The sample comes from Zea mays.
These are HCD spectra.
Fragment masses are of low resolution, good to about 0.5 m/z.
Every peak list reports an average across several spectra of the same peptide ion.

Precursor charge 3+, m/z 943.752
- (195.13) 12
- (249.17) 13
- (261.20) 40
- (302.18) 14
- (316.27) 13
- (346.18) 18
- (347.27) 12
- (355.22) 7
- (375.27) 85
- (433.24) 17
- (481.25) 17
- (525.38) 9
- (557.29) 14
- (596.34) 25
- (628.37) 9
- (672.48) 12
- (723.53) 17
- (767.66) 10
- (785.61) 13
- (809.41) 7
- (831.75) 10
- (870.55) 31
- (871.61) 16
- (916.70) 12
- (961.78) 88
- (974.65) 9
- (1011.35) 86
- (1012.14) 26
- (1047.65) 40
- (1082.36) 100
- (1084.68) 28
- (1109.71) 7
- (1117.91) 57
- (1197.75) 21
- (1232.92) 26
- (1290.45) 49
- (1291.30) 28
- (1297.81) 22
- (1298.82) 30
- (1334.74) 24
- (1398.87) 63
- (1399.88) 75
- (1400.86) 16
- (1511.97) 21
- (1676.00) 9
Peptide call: YSDDDAAAVTSAEEALRDMSHWFNK, probable, 90%
Modifications: none | Calculated monoisotopic mass: 2828.2348 Da | Matched intensity: 41% | Order taken from the database: Y1-S2, T10-A12, E14-F23, N24-K25
Marked peaks: 261.20 y(2); 767.66 y(12)²⁺; 831.75 y(13)²⁺; 961.78 y(16)²⁺; 1011.35 y(17)²⁺; 1082.36 y(19)²⁺; 1117.91 y(20)²⁺; 1232.92 y(22)²⁺; 1290.45 y(23)²⁺; 481.25 b(4); 596.34 b(5); 809.41 b(8); 1109.71 b(21)-H2O²⁺